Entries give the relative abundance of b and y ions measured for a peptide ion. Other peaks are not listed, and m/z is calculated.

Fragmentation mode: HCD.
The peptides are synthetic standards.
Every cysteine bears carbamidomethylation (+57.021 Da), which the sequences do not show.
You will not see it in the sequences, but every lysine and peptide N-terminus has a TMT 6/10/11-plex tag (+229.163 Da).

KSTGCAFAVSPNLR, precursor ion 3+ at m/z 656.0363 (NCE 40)
(175.12 589) y(1)
(250.15 30) y(4)++
(288.20 100) y(2)
(294.22 80) b(1)++
(337.73 80) b(2)++
(343.20 20) y(6)++
(388.26 120) b(3)++
(402.25 40) y(3)
(416.77 150) b(4)++
(487.77 20) y(9)++
(496.78 919) b(5)++
(499.30 340) y(4)
(532.30 999) b(6)++
(586.33 430) y(5)
(587.43 90) b(1)
(605.84 929) b(7)++
(641.35 859) b(8)++
(685.40 370) y(6)
(690.89 180) b(9)++
(734.41 120) b(10)++
(756.44 480) y(7)
(775.51 20) b(3)
(832.53 40) b(4)
(839.95 10) b(12)++
(896.49 40) b(13)++
(903.50 310) y(8)
(974.54 190) y(9)
(992.56 80) b(5)
(1063.60 90) b(6)
(1134.57 70) y(10)
(1191.59 120) y(11)
(1210.67 60) b(7)
(1281.70 60) b(8)
(1292.64 70) y(12)
(1379.67 150) y(13)

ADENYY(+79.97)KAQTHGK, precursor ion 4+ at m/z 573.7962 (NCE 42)
(285.68 360) y(3)++
(301.21 70) b(1)
(336.21 50) y(4)++
(376.28 140) y(1)
(416.23 310) b(2)
(433.30 999) y(2)
(435.75 10) y(6)++
(545.28 200) b(3)
(570.36 270) y(3)
(614.38 40) y(7)++
(659.32 280) b(4)
(671.40 130) y(4)
(711.84 80) b(7)++
(735.90 10) y(8)++
(747.36 80) b(8)++
(799.46 30) y(5)
(811.39 70) b(9)++
(822.38 90) b(5)
(870.50 30) y(6)
(1065.41 20) b(6)

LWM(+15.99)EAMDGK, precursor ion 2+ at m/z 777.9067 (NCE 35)
(343.25 669) b(1)
(376.28 150) y(1)
(433.30 999) y(2)
(529.33 280) b(2)
(548.32 160) y(3)
(676.37 30) b(3)
(679.36 140) y(4)
(750.40 210) y(5)
(805.41 40) b(4)
(876.45 50) b(5)
(879.44 120) y(6)
(1007.49 10) b(6)
(1122.52 60) b(7)
(1212.56 30) y(8)

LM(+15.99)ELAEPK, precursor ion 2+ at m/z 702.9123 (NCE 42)
(343.25 300) b(1)
(376.28 150) y(1)
(473.33 999) y(2)
(490.29 20) b(2)
(602.37 80) y(3)
(619.33 40) b(3)
(673.41 80) y(4)
(732.42 20) b(4)
(786.49 40) y(5)
(803.45 20) b(5)
(915.53 20) y(6)

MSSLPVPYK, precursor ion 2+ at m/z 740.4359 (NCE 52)
(361.21 689) b(1)
(376.28 559) y(1)
(448.24 829) b(2)
(535.27 999) b(3)
(539.34 200) y(2)
(636.39 370) y(3)
(648.36 260) b(4)
(735.46 10) y(4)
(745.41 30) b(5)

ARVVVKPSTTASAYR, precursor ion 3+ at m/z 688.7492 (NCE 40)
(175.12 999) y(1)
(301.21 120) b(1)
(338.18 60) y(2)
(457.31 120) b(2)
(496.25 50) y(4)
(556.39 240) b(6)++
(567.29 80) y(5)
(655.87 80) y(10)++
(668.34 50) y(6)
(698.96 80) b(9)++
(705.40 80) y(11)++
(749.48 150) b(10)++
(754.51 170) b(5)
(754.94 60) y(12)++
(769.38 110) y(7)
(785.00 200) b(11)++
(804.47 110) y(13)++
(828.51 330) b(12)++
(856.42 80) y(8)
(864.03 60) b(13)++
(945.56 559) b(14)++
(953.47 559) y(9)
(1310.73 40) y(10)

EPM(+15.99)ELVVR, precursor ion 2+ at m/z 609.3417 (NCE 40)
(175.12 999) y(1)
(274.19 120) y(2)
(359.21 839) b(1)
(373.26 70) y(3)
(456.27 90) b(2)
(486.34 310) y(4)
(603.30 50) b(3)
(615.38 140) y(5)
(732.34 140) b(4)
(845.43 60) b(5)
(944.50 20) b(6)

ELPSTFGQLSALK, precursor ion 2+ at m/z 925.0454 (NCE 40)
(359.21 999) b(1)
(376.28 300) y(1)
(472.30 370) b(2)
(473.30 30) y(7)++
(489.36 150) y(2)
(560.40 120) y(3)
(569.35 40) b(3)
(647.43 180) y(4)
(656.38 70) b(4)
(757.43 80) b(5)
(760.51 90) y(5)
(888.57 30) y(6)
(904.50 40) b(6)
(945.59 80) y(7)
(961.52 50) b(7)
(1089.58 70) b(8)
(1092.66 40) y(8)
(1193.71 20) y(9)
(1202.66 20) b(9)
(1280.74 20) y(10)
(1289.69 20) b(10)
(1360.73 20) b(11)
(1377.79 50) y(11)
(1490.88 10) y(12)

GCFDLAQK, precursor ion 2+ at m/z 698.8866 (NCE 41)
(287.19 130) b(1)
(376.28 400) y(1)
(447.22 180) b(2)
(504.33 180) y(2)
(575.37 160) y(3)
(594.29 60) b(3)
(688.46 150) y(4)
(709.32 999) b(4)
(803.48 50) y(5)
(822.40 240) b(5)
(893.44 150) b(6)
(950.55 20) y(6)
(1021.50 80) b(7)
(1110.58 20) y(7)

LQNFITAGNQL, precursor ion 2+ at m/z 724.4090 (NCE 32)
(260.16 210) y(2)
(343.25 90) b(1)
(374.20 50) y(3)
(431.22 40) y(4)
(471.31 130) b(2)
(502.26 40) y(5)
(585.36 390) b(3)
(603.31 70) y(6)
(716.39 70) y(7)
(732.42 919) b(4)
(845.51 999) b(5)
(946.56 549) b(6)
(1017.59 290) b(7)
(1074.61 230) b(8)
(1188.66 170) b(9)

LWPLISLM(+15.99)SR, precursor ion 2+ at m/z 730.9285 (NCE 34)
(175.12 150) y(1)
(262.15 60) y(2)
(343.25 999) b(1)
(466.77 20) y(8)++
(522.27 20) y(4)
(529.33 709) b(2)
(559.80 30) y(9)++
(609.30 50) y(5)
(626.39 20) b(3)
(739.47 110) b(4)
(835.47 10) y(7)
(852.55 100) b(5)
(932.52 300) y(8)
(939.59 60) b(6)
(1052.67 30) b(7)
(1118.60 140) y(9)

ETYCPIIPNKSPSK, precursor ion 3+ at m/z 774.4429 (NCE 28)
(359.21 140) b(1)
(376.28 110) y(1)
(460.26 90) b(2)
(502.83 60) y(5)++
(560.36 180) y(3)
(608.38 999) y(7)++
(623.32 150) b(3)
(647.39 160) y(4)
(664.92 130) y(8)++
(769.99 340) y(10)++
(783.35 430) b(4)
(837.97 140) b(10)++
(850.00 120) y(11)++
(881.48 170) b(11)++
(931.53 50) y(12)++
(982.06 90) y(13)++
(993.49 250) b(6)
(1106.58 240) b(7)
(1215.75 290) y(7)
(1328.83 40) y(8)

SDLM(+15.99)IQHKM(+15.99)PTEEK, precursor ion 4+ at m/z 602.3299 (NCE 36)
(317.20 24) b(1)
(376.28 317) y(1)
(416.73 171) y(5)++
(432.23 414) b(2)
(476.61 317) b(8)+++
(491.94 146) y(8)+++
(505.32 341) y(2)
(525.62 146) b(9)+++
(534.63 49) y(9)+++
(535.78 146) b(7)++
(545.31 634) b(3)
(572.32 73) y(10)+++
(634.36 439) y(3)
(668.88 292) y(7)++
(692.35 609) b(4)
(714.41 97) b(8)++
(735.41 268) y(4)
(737.41 317) y(8)++
(787.93 24) b(9)++
(801.44 73) y(9)++
(805.43 195) b(5)
(832.46 999) y(5)
(933.49 219) b(6)
(979.50 122) y(6)

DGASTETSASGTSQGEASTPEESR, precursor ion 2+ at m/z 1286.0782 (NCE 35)
(175.12 176) y(1)
(262.15 529) y(2)
(345.20 823) b(1)
(391.19 235) y(3)
(402.22 176) b(2)
(473.26 353) b(3)
(560.29 294) b(4)
(617.29 705) y(5)
(661.34 176) b(5)
(718.34 176) y(6)
(790.38 411) b(6)
(805.37 235) y(7)
(876.41 411) y(8)
(891.43 235) b(7)
(978.46 235) b(8)
(1005.45 59) y(9)
(1049.49 294) b(9)
(1062.47 235) y(10)
(1136.53 176) b(10)
(1190.53 59) y(11)
(1193.55 59) b(11)
(1277.56 999) y(12)
(1294.60 118) b(12)
(1381.63 59) b(13)
(1435.63 176) y(14)
(1509.69 59) b(14)
(1522.66 176) y(15)
(1593.70 59) y(16)
(1680.73 118) y(17)
(1695.75 118) b(16)
(1781.78 118) y(18)